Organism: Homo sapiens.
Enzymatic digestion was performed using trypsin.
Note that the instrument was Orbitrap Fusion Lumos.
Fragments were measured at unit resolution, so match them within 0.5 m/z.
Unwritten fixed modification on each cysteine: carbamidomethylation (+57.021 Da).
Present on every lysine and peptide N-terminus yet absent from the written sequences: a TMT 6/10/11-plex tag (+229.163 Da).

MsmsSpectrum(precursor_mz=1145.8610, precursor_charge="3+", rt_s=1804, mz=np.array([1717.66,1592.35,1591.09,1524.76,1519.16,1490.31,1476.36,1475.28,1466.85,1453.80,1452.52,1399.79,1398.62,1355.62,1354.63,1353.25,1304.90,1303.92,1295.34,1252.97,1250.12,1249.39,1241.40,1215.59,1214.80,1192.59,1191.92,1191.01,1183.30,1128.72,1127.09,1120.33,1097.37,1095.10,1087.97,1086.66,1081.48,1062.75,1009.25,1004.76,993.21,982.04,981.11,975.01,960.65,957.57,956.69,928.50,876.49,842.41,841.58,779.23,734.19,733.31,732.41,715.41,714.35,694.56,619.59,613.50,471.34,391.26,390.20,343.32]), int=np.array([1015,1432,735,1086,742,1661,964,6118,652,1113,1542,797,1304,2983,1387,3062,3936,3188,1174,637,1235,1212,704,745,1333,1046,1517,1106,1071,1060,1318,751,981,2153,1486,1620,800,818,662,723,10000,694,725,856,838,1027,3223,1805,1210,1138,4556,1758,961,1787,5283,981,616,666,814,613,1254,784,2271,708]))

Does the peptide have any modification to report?
Yes, specifically phosphorylation on S22.

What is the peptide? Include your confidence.
LQAALDDEEAGGRPAMEPGNGS(ph)LDLGGDSAGR
Conf.: near certain

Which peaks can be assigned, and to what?
y4 = 390.20; y8 = 732.41; y10 = 960.65; y14 = 1355.62; y15 = 1452.52; b1 = 343.32; b2 = 471.34; b4 = 613.50; b6 = 841.58; b7 = 956.69; b9 = 1214.80; b23^2 = 1295.34; y8-H2O = 714.35; y8-NH3 = 715.41; y12-H3PO4 = 1086.66; y15-H3PO4 = 1354.63; y23-H3PO4^2 = 1062.75; y25-H3PO4^2 = 1191.92; y26-H3PO4^2 = 1249.39; y29-H3PO4^2 = 1398.62; b24-H3PO4^2 = 1303.92; y4 isotope = 391.26; y8 isotope = 733.31; b6 isotope = 842.41; b7 isotope = 957.57

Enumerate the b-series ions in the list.
b1, b2, b4, b6, b7, b9 and b23.

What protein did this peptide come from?
Heterogeneous nuclear ribonucleoprotein U (HNRNPU, Q00839), residues 38 to 69.

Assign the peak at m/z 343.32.
Identity of m/z 343.32: b1 - the first residue (L), charge 1+.